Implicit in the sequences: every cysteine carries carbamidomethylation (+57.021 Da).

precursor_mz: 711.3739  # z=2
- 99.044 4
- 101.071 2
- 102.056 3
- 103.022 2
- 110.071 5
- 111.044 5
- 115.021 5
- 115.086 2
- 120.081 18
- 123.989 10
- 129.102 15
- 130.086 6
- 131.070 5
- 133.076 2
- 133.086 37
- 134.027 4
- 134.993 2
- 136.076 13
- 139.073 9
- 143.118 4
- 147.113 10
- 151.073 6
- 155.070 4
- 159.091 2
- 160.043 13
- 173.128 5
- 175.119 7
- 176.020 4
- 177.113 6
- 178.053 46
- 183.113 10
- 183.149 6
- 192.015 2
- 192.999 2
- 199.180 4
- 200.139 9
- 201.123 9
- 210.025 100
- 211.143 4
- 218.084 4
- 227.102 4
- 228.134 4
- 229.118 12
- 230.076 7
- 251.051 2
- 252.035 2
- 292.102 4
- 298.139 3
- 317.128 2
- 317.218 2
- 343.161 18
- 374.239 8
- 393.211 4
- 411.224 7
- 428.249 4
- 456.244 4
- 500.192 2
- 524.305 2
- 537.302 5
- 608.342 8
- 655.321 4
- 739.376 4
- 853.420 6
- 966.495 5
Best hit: LDNLLNMAYGGIK, probability 99%
Elemental formula: C63H104N16O19S
Error: -3.6 ppm
Intensity explained: 25%
Bonds covered: 10 of 12
Observed mass: 1420.733 Da
Residues whose order the peaks leave open: L1-D2, G11-I12
Labelled peaks:
- 343.161: b3
- 129.102: y1-H2O
- 136.076: immonium Y
- 229.118: b2
- 147.113: y1
- 201.123: a2
- 374.239: y4
- 608.342: y6
- 853.420: y8
- 130.086: y1-NH3
- 537.302: y5
- 428.249: a4
- 739.376: y7
- 456.244: b4
- 228.134: internal GGI
- 317.128: internal NMA
- 317.218: y3

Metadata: Sample from Xenopus laevis. Protease used: trypsin. The spectra were recorded on Q Exactive.